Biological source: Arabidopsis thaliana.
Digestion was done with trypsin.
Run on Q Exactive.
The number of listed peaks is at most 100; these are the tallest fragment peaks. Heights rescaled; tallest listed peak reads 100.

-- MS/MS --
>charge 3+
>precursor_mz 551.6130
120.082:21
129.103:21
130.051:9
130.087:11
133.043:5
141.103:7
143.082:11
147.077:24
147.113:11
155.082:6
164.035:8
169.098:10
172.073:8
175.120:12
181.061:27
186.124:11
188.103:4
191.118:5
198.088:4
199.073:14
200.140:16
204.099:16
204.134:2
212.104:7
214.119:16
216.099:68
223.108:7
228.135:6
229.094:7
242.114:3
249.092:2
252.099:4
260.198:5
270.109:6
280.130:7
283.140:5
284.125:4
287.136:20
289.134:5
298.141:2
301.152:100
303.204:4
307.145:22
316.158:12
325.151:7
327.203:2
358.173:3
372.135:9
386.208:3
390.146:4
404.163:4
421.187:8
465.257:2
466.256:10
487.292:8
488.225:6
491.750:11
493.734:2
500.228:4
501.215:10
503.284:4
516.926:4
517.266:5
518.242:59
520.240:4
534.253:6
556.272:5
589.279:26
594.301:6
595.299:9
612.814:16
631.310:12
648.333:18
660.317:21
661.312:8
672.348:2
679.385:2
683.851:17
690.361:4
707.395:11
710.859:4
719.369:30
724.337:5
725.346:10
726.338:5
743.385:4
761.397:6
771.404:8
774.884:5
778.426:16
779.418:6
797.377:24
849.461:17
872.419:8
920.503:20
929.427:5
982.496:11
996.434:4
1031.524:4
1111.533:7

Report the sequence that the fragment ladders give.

The 3+ precursor ion, m/z 551.6130, has neutral mass 1651.817 Da.

The y ions, taken from the C-terminus, build up from water plus a proton (19.018):
y1 147.113: +128.095 = K
y2 307.145: +160.032 = C(+57.02)
y3 421.187: +114.042 = N
y4 518.242: +97.055 = P
y5 589.279: +71.037 = A
y6 660.317: +71.038 = A
y7 797.377: +137.060 = H
y8 982.496: +185.119 = K(+57.02)
y9 1111.533: +129.037 = E
The whole peptide (MH+) lies 541.29 above the last y ion, matching a stretch that the mass alone does not identify

b series | from N-terminus | start H+ (1.007):
b2 216.099: +215.092 = a gap (could be N + T, or Q + S, in either order)
b3 287.136: +71.037 = A
b4 358.173: +71.037 = A

b 358.173 plus y 1111.533 differs from the neutral mass plus two protons by 184.13 = a gap (could be A + L/I, in either order)

Result: <gap 215.092>AA<gap 184.13>EK[Carbamidomethyl]HAAPNC[Carbamidomethyl]K, incomplete where a mass is shown.

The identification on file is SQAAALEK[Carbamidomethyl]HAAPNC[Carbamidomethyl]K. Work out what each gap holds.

215.092 Da is SQ, whose residues add up to 215.091.
184.13 Da is AL, whose residues add up to 184.121.
The peptide's calculated mass is 1651.810 Da.

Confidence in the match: 90%
Peak annotations: b2 = 216.099, y4 = 518.242, y13(2+) = 719.369, y5 = 589.279, y7 = 797.377, y2 = 307.145, y6 = 660.317, y1-H2O = 129.103, b3 = 287.136, y11(2+) = 648.333, y12(2+) = 683.851, AAA internal = 214.119, y10(2+) = 612.814, b2-NH3 = 199.073, y1 = 147.113, y8 = 982.496, y8(2+) = 491.750, y1-NH3 = 130.087, y4-NH3 = 501.215, PNC[Carbamidomethyl] internal = 372.135, y3 = 421.187, y9 = 1111.533, b3-NH3 = 270.109, y14-NH3(2+) = 774.884, APN internal = 283.140, y2-H2O = 289.134, imm. C(cam) = 133.043, y9(2+) = 556.272, y13-NH3(2+) = 710.859, a2 = 188.103, b2-H2O = 198.088, y3-NH3 = 404.163, y4-H2O = 500.228, b4 = 358.173, AAAL internal = 327.203, K[Carbamidomethyl]HAA internal = 465.257